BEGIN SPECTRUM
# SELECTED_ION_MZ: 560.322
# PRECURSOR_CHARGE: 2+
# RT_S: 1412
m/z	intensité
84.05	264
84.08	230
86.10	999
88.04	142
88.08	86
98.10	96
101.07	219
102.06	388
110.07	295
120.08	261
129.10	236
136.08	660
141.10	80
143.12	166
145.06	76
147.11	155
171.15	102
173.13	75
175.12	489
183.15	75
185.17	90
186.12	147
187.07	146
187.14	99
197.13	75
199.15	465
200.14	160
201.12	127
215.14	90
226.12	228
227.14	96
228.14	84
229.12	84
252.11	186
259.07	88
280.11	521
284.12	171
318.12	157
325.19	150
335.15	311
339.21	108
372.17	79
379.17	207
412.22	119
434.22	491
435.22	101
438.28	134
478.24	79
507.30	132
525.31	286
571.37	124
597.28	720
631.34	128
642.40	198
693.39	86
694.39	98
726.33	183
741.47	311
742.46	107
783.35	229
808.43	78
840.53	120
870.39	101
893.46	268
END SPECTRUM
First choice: (+27.99)-GGHVVAPVLSR [moderate, 75%]
Peaks accounted for: [(86.10, "immonium L/I"), (110.07, "immonium H"), (175.12, "y1+"), (252.11, "a3+"), (280.11, "b3+"), (379.17, "b4+"), (478.24, "b5+"), (571.37, "y5+"), (642.40, "y6+"), (741.47, "y7+"), (840.53, "y8+")]

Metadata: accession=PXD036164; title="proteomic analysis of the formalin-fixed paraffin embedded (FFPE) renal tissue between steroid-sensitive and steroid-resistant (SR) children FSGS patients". The sample under study is from Homo sapiens. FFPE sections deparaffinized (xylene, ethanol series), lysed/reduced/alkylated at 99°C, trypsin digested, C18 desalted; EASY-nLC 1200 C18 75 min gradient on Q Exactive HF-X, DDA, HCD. Recorded for this sample: material: kidney biopsy, formalin-fixed paraffin-embedded; clinical group: focal segmental glomerulosclerosis (children). The proteins underwent trypsin digestion. Fragmentation: HCD.